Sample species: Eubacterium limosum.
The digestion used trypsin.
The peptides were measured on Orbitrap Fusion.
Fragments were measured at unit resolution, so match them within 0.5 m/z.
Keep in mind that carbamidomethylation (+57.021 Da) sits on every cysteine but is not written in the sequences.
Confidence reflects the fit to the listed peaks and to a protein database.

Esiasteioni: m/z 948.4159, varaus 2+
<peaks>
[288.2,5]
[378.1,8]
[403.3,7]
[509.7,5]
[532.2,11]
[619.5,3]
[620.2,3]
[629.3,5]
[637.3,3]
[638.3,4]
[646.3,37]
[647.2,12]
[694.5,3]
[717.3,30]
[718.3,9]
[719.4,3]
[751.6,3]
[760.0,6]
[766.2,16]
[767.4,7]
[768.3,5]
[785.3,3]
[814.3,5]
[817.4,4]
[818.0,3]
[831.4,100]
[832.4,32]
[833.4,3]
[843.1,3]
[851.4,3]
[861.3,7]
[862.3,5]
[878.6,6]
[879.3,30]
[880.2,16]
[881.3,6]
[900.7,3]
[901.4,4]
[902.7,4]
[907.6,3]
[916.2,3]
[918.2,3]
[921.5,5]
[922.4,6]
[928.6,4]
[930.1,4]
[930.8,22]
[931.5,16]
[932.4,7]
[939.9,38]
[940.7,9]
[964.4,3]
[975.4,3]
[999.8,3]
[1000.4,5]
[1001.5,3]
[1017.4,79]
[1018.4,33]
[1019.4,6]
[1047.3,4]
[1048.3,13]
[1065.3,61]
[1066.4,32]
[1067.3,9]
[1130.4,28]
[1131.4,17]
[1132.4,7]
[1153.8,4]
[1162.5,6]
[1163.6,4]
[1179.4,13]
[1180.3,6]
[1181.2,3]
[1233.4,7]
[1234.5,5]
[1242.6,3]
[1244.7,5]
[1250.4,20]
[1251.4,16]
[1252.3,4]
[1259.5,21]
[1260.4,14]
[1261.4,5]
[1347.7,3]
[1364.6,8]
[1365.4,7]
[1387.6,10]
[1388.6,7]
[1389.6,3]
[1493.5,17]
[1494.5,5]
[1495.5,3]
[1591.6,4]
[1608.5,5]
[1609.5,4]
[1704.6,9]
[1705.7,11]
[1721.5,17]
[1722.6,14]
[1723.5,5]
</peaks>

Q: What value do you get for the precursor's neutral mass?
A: With 1.00728 as the proton mass, (m/z − 1.00728) × 2 = 1894.817 Da.

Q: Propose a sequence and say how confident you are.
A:
- DFDMQELWNANEDIR [0.99]

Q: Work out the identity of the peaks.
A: 288.2 [y2 +IR]; 403.3 [y3 +D]; 532.2 [y4 +E]; 646.3 [y5 +N]; 717.3 [y6 +A]; 831.4 [y7 +N]; 1017.4 [y8 +W]; 1130.4 [y9 +L]; 1259.5 [y10 +E]; 1387.6 [y11 +Q]; 817.4 [y13(2+) +DM]; 378.1 [b3 +DFD]; 637.3 [b5 +MQ]; 766.2 [b6 +E]; 879.3 [b7 +L]; 1065.3 [b8 +W]; 1179.4 [b9 +N]; 1250.4 [b10 +A]; 1364.6 [b11 +N]; 1493.5 [b12 +E]; 1608.5 [b13 +D]; 629.3 [y5-NH3]; 814.3 [y7-NH3]; 1000.4 [y8-NH3]; 620.2 [b5-NH3]; 861.3 [b7-H2O]; 1047.3 [b8-H2O]; 1048.3 [b8-NH3]; 1233.4 [b10-NH3]; 1591.6 [b13-NH3]; 1704.6 [b14-NH3]; 647.2 [y5 iso1]; 718.3 [y6 iso1]; 832.4 [y7 iso1]; 880.2 [b7 iso1]; 1001.5 [y8-NH3 iso1]; 1018.4 [y8 iso1]; 1066.4 [b8 iso1]; 1131.4 [y9 iso1]; 1180.3 [b9 iso1]; 1234.5 [b10-NH3 iso1]; 1251.4 [b10 iso1]; 1260.4 [y10 iso1]; 1365.4 [b11 iso1]; 1388.6 [y11 iso1]; 1494.5 [b12 iso1]; 1609.5 [b13 iso1]; 1705.7 [b14-NH3 iso1]

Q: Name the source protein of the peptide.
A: Hydroxylamine reductase (hcp, A0AAC9QZB0), residues 98 to 112.

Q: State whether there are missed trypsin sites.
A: The peptide contains none.